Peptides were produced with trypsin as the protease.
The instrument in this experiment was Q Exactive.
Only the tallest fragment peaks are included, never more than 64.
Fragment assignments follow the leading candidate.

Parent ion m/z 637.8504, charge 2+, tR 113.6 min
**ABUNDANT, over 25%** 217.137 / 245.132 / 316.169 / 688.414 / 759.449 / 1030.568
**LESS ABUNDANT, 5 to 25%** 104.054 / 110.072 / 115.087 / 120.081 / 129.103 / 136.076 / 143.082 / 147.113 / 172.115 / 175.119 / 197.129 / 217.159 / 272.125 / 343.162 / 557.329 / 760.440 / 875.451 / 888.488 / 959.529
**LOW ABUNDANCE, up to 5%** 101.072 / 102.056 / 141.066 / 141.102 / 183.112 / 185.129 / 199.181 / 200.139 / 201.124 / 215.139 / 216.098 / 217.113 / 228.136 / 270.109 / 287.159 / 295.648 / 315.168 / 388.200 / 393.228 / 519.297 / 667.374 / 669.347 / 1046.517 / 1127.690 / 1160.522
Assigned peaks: [(175.119, "y1"), (393.228, "y3"), (688.414, "y6"), (759.449, "y7"), (888.488, "y8"), (959.529, "y9"), (1030.568, "y10"), (245.132, "b2"), (316.169, "b3"), (217.137, "a2"), (115.087, "internal AA-CO"), (143.082, "internal AA"), (185.129, "internal IA"), (197.129, "internal PV"), (272.125, "internal AAE"), (343.162, "internal AAEA"), (102.056, "Imm-E"), (104.054, "Imm-M"), (120.081, "Imm-F")]
Possible peptides:
* MIAAEAPVVFAR - 99%
Precursor error: +0.8 ppm | Backbone bonds with an ion: 7 of 11 | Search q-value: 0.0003 | Precursor neutral mass: 1273.686 Da